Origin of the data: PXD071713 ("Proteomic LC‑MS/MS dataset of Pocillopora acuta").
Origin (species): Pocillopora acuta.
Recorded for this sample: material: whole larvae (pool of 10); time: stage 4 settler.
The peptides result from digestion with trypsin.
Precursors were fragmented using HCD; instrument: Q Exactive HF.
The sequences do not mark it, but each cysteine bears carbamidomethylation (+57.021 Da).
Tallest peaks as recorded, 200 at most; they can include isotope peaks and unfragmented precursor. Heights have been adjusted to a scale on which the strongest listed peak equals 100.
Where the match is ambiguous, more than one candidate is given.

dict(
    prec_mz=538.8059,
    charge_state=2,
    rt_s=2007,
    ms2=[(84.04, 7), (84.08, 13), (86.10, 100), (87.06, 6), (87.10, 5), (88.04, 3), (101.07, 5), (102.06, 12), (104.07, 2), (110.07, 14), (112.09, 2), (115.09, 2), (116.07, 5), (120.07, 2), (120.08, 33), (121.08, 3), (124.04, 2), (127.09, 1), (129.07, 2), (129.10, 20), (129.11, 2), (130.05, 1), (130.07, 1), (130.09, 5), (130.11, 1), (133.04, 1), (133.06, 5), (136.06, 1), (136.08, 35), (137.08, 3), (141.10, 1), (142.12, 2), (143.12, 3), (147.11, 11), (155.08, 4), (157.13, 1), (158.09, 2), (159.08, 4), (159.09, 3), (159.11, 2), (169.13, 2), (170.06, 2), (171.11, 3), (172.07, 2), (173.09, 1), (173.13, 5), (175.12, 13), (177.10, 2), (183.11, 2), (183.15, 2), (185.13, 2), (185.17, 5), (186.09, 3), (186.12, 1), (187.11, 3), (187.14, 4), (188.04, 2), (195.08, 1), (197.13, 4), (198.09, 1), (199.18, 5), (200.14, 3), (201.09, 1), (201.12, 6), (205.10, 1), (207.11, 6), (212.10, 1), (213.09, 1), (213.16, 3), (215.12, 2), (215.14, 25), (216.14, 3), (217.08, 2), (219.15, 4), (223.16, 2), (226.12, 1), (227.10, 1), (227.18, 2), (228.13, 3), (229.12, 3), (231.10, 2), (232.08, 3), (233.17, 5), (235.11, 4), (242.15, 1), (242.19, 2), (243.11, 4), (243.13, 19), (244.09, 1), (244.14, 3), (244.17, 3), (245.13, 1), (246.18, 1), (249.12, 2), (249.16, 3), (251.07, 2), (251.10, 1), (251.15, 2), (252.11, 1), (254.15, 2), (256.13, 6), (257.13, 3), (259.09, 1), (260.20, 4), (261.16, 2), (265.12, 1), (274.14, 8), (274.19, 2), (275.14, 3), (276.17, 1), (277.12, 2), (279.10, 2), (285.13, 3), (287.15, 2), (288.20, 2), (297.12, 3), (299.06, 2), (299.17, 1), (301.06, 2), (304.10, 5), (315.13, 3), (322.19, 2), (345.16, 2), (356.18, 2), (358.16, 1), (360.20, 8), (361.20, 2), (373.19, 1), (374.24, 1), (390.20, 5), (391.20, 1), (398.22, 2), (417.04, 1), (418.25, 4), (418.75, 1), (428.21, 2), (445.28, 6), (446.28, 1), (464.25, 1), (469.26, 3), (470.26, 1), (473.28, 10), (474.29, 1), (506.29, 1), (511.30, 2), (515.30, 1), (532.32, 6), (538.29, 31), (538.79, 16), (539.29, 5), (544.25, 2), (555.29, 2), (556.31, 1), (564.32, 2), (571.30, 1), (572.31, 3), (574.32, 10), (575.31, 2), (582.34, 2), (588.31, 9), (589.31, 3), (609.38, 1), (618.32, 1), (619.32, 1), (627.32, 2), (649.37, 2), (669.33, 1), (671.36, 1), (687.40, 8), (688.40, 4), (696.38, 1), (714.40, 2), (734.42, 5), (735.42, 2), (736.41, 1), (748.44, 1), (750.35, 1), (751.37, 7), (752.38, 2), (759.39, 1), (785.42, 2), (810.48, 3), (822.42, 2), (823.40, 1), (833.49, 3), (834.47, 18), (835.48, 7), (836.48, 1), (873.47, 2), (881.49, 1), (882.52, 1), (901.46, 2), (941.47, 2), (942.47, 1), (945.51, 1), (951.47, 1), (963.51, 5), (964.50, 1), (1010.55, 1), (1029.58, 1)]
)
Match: LEFLEGQLK
Estimated confidence: 90%
Share of listed intensity explained: 41%; Backbone bonds with an ion: 7 of 8
Peak labels: imm(L/I) 86.10 | imm(F) 120.08 | a2 215.14 | y1-H2O 129.10 | b2 243.13 | y7 834.47 | imm(K-NH3) 84.08 | imm(E) 102.06 | y1 147.11 | y5 574.32 | y6 687.40 | imm(E-H2O) 84.04 | y7 M+1 835.48 | y4 445.28 | y8 963.51 | imm(L/I) M+1 87.10 | b3 390.20 | y1-NH3 130.09 | imm(Q) 101.07 | y2 260.20 | b2 M+1 244.14 | internal EGQ 315.13 | internal EGQ-H2O 297.12 | imm(F) M+1 121.08 | a2 M+1 216.14 | internal LEGQ 428.21 | y2-H2O 242.19 | y8-H2O 945.51 | internal GQL 299.17 | y8 M+1 964.50 | y4 M+1 446.28 | y7 M+2 836.48 | y5-H2O 556.31 | b3 M+1 391.20